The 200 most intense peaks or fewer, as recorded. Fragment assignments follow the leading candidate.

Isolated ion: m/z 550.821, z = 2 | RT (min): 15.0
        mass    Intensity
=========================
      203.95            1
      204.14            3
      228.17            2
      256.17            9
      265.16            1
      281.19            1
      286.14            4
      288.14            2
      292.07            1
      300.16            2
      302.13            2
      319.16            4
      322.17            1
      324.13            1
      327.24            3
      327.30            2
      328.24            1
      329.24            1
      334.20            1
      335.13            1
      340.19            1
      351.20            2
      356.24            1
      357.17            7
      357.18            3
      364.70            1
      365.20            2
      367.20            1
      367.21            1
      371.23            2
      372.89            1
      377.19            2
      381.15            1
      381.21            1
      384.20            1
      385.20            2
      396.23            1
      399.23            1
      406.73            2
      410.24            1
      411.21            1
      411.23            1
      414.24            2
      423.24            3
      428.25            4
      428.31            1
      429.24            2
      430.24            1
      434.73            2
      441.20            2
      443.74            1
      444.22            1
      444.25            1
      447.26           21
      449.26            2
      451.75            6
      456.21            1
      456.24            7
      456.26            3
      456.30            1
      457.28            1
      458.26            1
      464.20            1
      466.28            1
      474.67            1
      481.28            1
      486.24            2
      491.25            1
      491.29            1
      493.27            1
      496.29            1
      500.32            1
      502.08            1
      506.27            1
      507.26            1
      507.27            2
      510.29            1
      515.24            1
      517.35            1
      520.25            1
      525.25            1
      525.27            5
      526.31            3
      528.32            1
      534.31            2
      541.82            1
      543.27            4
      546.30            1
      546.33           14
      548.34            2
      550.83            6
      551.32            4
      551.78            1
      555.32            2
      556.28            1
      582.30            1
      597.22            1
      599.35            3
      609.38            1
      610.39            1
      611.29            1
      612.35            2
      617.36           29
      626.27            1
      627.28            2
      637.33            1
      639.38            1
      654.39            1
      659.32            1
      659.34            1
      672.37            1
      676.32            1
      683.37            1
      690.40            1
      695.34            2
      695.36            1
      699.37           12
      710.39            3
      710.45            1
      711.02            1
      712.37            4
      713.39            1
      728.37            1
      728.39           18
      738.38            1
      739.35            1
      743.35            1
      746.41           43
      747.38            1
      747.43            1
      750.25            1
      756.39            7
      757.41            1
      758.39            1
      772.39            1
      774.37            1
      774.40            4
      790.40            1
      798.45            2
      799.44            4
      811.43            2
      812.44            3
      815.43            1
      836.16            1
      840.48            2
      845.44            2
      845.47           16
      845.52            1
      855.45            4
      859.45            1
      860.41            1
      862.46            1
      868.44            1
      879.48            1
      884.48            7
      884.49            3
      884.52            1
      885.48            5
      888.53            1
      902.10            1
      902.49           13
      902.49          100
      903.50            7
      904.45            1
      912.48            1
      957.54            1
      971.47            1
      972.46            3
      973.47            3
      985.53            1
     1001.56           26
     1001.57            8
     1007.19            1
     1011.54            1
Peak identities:
204.14 → y(2)
319.16 → y(3)
447.26 → y(4)
546.33 → y(5)
617.36 → y(6)
746.41 → y(7)
845.47 → y(8)
423.24 → y(8)^2+
902.49 → y(9)
451.75 → y(9)^2+
1001.56 → y(10)
256.17 → b(3)
555.32 → b(6)
654.39 → b(7)
449.26 → b(9)^2+
302.13 → y(3)-NH3
429.24 → y(4)-H2O
528.32 → y(5)-H2O
599.35 → y(6)-H2O
728.39 → y(7)-H2O
364.70 → y(7)-H2O^2+
414.24 → y(8)-H2O^2+
884.48 → y(9)-H2O
228.17 → a(3)
541.82 → prec-H2O^2+
286.14 → int. GVE
300.16 → int. VEA
428.25 → int. EAVK
885.48 → y(9)-H2O M+1
903.50 → y(9) M+1
ID: VVGVEAVKDGK (99%)
Modified residues: none
Calculated monoisotopic mass: 1099.6237 Da
Matched intensity: 57%
Observed mass: 1099.627 Da
Stretches of unproven order: G10-K11

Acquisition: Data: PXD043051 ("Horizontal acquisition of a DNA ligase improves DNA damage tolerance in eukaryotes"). The sample originates from Adineta vaga. Recorded for this sample: material: whole animal soluble protein extract. Protein cleavage by trypsin. Instrument: timsTOF Pro.